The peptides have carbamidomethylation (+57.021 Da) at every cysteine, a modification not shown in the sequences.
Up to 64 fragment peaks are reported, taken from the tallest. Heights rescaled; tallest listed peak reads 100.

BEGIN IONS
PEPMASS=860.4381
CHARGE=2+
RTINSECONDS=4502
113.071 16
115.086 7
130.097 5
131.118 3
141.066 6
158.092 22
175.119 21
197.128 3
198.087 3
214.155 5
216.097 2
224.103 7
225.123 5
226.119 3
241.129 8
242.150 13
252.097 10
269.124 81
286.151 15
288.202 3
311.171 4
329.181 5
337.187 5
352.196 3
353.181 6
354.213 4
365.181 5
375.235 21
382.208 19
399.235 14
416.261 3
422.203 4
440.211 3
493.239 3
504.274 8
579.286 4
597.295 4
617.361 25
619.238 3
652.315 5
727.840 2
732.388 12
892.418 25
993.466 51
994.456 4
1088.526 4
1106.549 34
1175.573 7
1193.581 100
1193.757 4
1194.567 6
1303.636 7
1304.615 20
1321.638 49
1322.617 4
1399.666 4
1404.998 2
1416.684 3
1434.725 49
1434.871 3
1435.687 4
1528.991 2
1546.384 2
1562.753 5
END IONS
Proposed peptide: R(cit)QLQSLTCDLESLR (0.99)
Chemical formula: C70H122N22O26S
Theoretical neutral mass: 1718.8621 Da
Precursor error: -0.3 ppm
Share of listed intensity explained: 80%
Species: Homo sapiens
Order taken from the database: R1-Q2
Annotation: {"130.097": "a1", "158.092": "y1-NH3", "175.119": "y1", "198.087": "int(QS-H2O)", "214.155": "int(QL-CO)", "216.097": "int(QS)", "242.150": "int(QL)", "269.124": "b2-NH3", "286.151": "b2", "288.202": "y2", "311.171": "int(LQS-H2O)", "329.181": "int(LQS)", "375.235": "y3", "382.208": "b3-NH3", "399.235": "b3", "504.274": "y4", "597.295": "y10++", "617.361": "y5", "652.315": "y11-H2O++", "732.388": "y6", "892.418": "y7", "993.466": "y8", "1106.549": "y9", "1175.573": "y10-H2O", "1193.581": "y10", "1303.636": "y11-H2O", "1304.615": "y11-NH3", "1321.638": "y11", "1434.725": "y12"}

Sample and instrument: The material is from Homo sapiens. The sample: clinical group: histologically normal; time: adult; material: spinal cord; extract: basic reversed-phase peptide fractionation; method: basic reversed-phase fractionation, LTQ Orbitrap Elite; fraction: 09. Enzymatic digestion was performed using trypsin. Fragmentation was carried out by HCD.